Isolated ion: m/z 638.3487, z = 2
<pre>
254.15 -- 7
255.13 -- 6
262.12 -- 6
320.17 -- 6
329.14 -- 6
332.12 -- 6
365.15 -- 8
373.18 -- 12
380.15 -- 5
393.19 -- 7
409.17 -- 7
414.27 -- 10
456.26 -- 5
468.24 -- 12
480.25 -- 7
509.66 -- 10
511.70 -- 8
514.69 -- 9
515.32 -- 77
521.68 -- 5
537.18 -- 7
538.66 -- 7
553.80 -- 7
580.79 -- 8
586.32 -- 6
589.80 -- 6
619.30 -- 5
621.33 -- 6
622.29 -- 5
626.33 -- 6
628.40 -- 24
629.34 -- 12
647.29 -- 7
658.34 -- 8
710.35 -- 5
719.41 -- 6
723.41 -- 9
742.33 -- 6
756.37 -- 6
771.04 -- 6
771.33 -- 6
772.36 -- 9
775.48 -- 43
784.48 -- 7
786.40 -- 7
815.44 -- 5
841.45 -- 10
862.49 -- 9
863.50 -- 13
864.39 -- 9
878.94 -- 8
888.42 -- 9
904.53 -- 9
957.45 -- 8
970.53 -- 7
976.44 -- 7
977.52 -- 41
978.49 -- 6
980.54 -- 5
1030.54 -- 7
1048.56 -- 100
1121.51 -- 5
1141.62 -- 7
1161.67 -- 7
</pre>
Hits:
1. NIADSFLPALSK (prob. 0.99)
Calculated monoisotopic mass: 1274.6871 Da
Intensity explained: 45%
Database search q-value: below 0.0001
Neutral mass: 1274.683 Da
Residues the ladder does not order: P8-K12
Annotated peaks: 515.32 -> y5, 628.40 -> y6, 629.34 -> parent-H2O(2+), 775.48 -> y7, 862.49 -> y8, 977.52 -> y9, 1030.54 -> y10-H2O, 1048.56 -> y10, 1161.67 -> y11

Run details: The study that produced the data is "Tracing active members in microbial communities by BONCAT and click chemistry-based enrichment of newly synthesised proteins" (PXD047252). The study's record names Saccharomyces cerevisiae and Escherichia coli str. K-12 substr. W3110. Digest: trypsin. Analysis was carried out on Bruker Daltonics timsTOF series.